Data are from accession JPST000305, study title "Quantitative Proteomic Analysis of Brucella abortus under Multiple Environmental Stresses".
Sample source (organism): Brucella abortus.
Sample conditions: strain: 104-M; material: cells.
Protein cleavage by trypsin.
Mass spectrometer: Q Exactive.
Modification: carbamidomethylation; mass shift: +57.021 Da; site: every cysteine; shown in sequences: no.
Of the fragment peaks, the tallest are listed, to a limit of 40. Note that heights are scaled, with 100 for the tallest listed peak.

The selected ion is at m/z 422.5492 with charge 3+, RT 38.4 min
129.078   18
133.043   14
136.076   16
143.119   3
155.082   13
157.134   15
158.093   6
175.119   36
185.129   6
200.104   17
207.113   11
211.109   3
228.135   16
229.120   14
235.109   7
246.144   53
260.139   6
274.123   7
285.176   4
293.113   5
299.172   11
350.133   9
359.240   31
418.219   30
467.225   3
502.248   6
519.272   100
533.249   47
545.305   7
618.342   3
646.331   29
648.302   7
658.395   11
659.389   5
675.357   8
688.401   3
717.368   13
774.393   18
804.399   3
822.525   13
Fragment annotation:
* 175.119 = y1 +R
* 359.240 = y3 +IA
* 519.272 = y4 +C
* 260.139 = y4^2
* 618.342 = y5 +V
* 675.357 = y6 +G
* 804.399 = y7 +E
* 228.135 = b2 +VQ
* 299.172 = b3 +A
* 648.302 = b6 +YEG
* 158.093 = y1-NH3
* 502.248 = y4-NH3
* 211.109 = b2-NH3
* 157.134 = IA-CO internal
* 185.129 = IA internal
* 207.113 = AY-CO internal
* 235.109 = AY internal
* 274.123 = CI internal
* 293.113 = YE internal
* 350.133 = YEG internal
* 133.043 = immonium C(cam)
* 136.076 = immonium Y
Top candidate: VQAYEGVCIAR
How sure: 99%
Could also be: none
PTMs: only the fixed ones
Elemental formula: C54H88N16O17S
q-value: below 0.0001
From protein: Large ribosomal subunit protein bL19 (rplS, Q57AY9)
Protein positions: 45-55
Probable second peptide in the scan: AGALDGWR/2 at m/z 423.22, with b3 200.104, y3 418.219, y4 533.249, y5 646.331, y6 717.368, y7 774.393